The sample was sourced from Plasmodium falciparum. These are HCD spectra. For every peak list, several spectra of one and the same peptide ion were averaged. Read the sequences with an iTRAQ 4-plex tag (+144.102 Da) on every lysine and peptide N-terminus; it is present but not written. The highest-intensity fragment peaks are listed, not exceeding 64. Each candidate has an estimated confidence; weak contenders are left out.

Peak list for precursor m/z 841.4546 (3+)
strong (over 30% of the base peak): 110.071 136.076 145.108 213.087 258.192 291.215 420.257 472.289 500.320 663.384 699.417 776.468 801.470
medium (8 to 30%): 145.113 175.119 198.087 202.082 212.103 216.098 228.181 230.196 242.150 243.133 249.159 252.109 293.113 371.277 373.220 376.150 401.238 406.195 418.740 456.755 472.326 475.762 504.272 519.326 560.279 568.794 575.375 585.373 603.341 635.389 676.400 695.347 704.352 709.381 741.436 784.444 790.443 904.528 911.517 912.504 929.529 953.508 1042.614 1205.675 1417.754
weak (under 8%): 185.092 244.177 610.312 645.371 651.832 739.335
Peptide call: LIEYIQSNPDYIQPEQKR (prob. 99%)
Mods: only the fixed ones
Molecular formula: C108[13C]6H180N28[15N]2O34
Backbone bonds with an ion: 13 of 17
Peak labels: 136.08 is Y immonium, 145.11 is tag ion, 175.12 is y1, 185.09 is int PD-CO, 198.09 is int QS-H2O, 202.08 is int SN, 212.10 is int NP, 213.09 is int PD, 216.10 is int QS, 230.20 is a1, 242.15 is int IQ, 243.13 is int IE, 258.19 is b1, 293.11 is int EY, 371.28 is b2, 376.15 is int PDY, 401.24 is y5++, 406.20 is int IEY, 456.76 is y6-NH3++, 472.33 is a3, 500.32 is b3, 575.38 is y3, 603.34 is y8++, 635.39 is a4, 645.37 is b4-H2O, 663.38 is b4, 709.38 is y10++, 776.47 is b5, 784.44 is y5-NH3, 801.47 is y5, 904.53 is b6, 911.52 is y6-H2O, 912.50 is y6-NH3, 929.53 is y6, 1042.61 is y7, 1205.68 is y8, 1417.75 is y10